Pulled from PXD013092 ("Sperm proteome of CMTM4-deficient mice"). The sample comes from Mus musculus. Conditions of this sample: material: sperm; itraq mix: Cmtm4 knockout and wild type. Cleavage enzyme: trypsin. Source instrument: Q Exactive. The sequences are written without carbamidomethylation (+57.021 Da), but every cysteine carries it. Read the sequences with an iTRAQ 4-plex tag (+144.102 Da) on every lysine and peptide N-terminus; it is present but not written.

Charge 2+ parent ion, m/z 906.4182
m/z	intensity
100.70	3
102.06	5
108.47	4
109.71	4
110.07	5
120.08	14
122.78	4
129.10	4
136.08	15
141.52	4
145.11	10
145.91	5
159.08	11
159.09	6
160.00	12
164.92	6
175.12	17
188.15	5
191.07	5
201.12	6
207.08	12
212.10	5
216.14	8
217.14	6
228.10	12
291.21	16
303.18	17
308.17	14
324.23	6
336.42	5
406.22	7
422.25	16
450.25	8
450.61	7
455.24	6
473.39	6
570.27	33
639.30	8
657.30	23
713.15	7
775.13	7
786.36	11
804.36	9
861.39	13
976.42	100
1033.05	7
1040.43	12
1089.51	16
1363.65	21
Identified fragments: 207.08 is y2, 308.17 is b1, 455.24 is b2, 570.27 is b3, 657.30 is b4, 804.36 is b5, 861.39 is b6, 976.42 is b7, 1089.51 is b8, 639.30 is b4-H2O, 786.36 is b5-H2O, 159.08 is int(SA), 201.12 is int(LS), 120.08 is immonium F, 136.08 is immonium Y, 145.11 is cleaved tag
ID: YFDSFGDLSSASAIMG - almost certain
Modified residues: only the fixed ones
Calculated mass: 1810.8206 Da
Mass error: +0.7 ppm
Bond coverage: 9 of 15
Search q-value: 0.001
Order not shown by the fragments: S9-I14, M15-G16